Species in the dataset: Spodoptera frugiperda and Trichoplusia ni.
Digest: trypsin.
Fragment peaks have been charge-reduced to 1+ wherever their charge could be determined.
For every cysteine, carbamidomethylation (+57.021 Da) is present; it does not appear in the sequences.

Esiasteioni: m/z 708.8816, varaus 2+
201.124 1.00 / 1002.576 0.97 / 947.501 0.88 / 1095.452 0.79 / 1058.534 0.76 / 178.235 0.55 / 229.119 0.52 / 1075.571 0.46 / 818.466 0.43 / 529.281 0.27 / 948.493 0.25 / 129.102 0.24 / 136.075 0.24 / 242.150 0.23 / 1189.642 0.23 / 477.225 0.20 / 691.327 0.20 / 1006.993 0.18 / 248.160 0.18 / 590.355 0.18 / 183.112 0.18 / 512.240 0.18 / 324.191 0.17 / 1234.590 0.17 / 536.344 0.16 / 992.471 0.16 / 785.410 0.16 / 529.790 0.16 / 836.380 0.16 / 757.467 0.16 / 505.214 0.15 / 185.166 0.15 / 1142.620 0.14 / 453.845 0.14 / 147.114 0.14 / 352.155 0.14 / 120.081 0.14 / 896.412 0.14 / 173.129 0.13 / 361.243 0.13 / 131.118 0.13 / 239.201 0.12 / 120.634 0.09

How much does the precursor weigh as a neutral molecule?
It comes to 1415.749 Da, via (m/z − 1.00728) × 2.

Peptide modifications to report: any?
Negative.

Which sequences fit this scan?
#1 EVLQEDLTQLTK - firm

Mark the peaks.
129.102 (y1-H2O), 147.114 (y1), 201.124 (a2), 229.119 (b2), 242.150 (internal-LQ), 248.160 (y2), 324.191 (b3-H2O), 361.243 (y3), 529.281 (y9-H2O++), 590.355 (y5), 818.466 (y7), 947.501 (y8), 1058.534 (y9-NH3), 1075.571 (y9)

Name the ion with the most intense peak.
The ion observed at m/z 201.124 is a2. It represents the first 2 residues (EV), charge 1+, minus CO.